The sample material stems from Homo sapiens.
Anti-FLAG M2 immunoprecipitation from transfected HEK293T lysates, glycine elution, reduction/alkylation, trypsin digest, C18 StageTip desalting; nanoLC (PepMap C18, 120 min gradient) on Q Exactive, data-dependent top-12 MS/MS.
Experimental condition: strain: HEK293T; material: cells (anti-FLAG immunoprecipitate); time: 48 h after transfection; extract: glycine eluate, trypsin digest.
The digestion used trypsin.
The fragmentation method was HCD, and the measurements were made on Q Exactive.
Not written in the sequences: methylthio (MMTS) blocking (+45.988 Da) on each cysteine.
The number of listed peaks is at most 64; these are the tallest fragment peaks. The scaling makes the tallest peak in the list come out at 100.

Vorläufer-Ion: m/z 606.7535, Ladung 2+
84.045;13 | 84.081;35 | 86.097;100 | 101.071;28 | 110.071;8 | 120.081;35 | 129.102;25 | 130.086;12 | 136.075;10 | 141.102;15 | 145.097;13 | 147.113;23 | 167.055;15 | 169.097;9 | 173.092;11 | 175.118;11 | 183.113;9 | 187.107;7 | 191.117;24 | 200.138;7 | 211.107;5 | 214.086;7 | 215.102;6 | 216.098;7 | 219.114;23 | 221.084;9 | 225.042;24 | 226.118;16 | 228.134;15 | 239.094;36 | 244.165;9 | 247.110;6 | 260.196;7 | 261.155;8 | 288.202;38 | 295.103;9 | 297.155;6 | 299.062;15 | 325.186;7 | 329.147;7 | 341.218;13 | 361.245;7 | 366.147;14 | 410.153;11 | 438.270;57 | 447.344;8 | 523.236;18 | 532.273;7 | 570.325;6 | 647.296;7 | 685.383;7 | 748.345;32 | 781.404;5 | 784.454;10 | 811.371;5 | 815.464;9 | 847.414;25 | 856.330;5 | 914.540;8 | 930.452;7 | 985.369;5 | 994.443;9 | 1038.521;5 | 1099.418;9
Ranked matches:
- INEDW[Dioxidation]LCNK (prob. 75%)
Peak assignments: 84.045 -> immonium E-H2O, 84.081 -> immonium K-NH3, 86.097 -> immonium L/I, 129.102 -> y1-H2O, 130.086 -> y1-NH3, 147.113 -> y1, 200.138 -> a2, 211.107 -> b2-NH3, 228.134 -> b2, 261.155 -> y2, 410.153 -> y3, 523.236 -> y4, 856.330 -> y6, 985.369 -> y7, 1099.418 -> y8